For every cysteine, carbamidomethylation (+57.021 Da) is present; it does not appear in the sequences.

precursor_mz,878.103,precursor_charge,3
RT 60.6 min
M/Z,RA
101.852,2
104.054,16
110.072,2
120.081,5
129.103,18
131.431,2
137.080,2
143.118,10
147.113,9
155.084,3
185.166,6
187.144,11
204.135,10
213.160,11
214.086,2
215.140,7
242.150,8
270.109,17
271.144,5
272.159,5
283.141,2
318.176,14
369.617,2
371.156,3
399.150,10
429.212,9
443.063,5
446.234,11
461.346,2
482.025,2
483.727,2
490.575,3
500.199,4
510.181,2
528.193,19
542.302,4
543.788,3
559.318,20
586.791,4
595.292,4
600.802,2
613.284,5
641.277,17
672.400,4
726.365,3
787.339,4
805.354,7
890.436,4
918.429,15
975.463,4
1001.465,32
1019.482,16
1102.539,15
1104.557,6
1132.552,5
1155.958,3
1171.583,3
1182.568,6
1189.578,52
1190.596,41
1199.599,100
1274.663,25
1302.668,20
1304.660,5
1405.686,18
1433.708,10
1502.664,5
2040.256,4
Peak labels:
y1+ 147.11
y2+ 204.14
y3+ 318.18
y4+ 446.23
y5+ 559.32
y6+ 672.40
y10+ 1102.54
y11+ 1199.60
b6+ 805.35
b7+ 918.43
b8+ 1019.48
b9+ 1132.55
b10+ 1189.58
b10++ 595.29
b11+ 1302.67
b12+ 1433.71
y1-H2O+ 129.10
y4-NH3+ 429.21
y5-NH3+ 542.30
y11-NH3+ 1182.57
b6-H2O+ 787.34
b8-H2O+ 1001.47
b10-H2O+ 1171.58
b10-NH3++ 586.79
a7+ 890.44
internal-IT-CO 187.14
internal-IT 215.14
internal-LQ 242.15
internal-PGD 270.11
internal-TIG 272.16
internal-PGDE 399.15
internal-PGDEE 528.19
internal-PGDEEI 641.28
imm(M) 104.05
imm(F) 120.08
Leading candidate: EFERENITIGIMPGDEEILQNGK
Certainty: 99%
Mods: none; Calculated monoisotopic mass: 2631.2850 Da; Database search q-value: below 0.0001; Protein match: 6-phospho-beta-glucosidase (bglA, A0A0B7GVP2); Residues: 279-301

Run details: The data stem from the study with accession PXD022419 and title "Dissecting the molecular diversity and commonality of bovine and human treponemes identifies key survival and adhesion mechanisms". Experimental condition: material: cell pellet. Cleavage enzyme: trypsin. What were the spectra measured on? Q Exactive.